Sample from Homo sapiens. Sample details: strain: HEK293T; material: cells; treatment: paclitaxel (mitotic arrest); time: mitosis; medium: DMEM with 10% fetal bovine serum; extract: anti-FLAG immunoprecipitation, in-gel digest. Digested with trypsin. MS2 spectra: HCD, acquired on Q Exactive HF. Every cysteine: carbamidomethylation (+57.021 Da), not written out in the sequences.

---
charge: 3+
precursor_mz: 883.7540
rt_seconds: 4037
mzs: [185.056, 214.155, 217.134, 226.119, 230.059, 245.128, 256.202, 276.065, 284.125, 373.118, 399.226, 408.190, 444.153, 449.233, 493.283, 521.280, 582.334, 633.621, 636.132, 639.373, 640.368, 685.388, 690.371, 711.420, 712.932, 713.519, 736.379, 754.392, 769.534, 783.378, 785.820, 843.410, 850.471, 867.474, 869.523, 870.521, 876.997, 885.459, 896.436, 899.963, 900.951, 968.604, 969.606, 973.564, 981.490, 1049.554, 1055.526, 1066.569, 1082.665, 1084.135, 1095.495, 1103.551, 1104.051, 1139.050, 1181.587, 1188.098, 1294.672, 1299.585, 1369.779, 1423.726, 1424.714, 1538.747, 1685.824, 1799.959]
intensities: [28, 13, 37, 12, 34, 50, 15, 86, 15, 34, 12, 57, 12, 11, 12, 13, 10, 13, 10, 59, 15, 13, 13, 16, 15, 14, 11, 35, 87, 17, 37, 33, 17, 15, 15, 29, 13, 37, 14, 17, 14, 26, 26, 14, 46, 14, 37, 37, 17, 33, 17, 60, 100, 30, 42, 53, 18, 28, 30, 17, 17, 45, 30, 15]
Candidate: CDPAPFYLFDEIDQALDAQHRK
How sure: 0.99
Modified residues: only the fixed ones
Bond coverage: 14 of 21
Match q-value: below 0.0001
Protein match: Structural maintenance of chromosomes protein 3 (SMC3, Q9UQE7)
Location: 1134-1155
Organism: Homo sapiens
Measured neutral mass: 2648.240 Da
Fragment assignments:
| m/z | ion |
|---|---|
| 1104.051 | y18^2+ iso1 |
| 276.065 | b2 |
| 1103.551 | y18^2+ |
| 639.373 | y5 |
| 408.190 | internal PFY |
| 981.490 | y16^2+ |
| 1538.747 | y13 |
| 1181.587 | y10 |
| 1066.569 | y9 |
| 754.392 | y6 |
| 373.118 | b3 |
| 843.410 | y14^2+ |
| 1685.824 | y14 |
| 1139.050 | y19^2+ |
| 1294.672 | y11 |
| 1423.726 | y12 |
| 899.963 | y15^2+ |
| 867.474 | y7 |
| 284.125 | internal DPA |
| 1049.554 | y9-17 |
| 444.153 | b4 |
| 736.379 | y6-18 |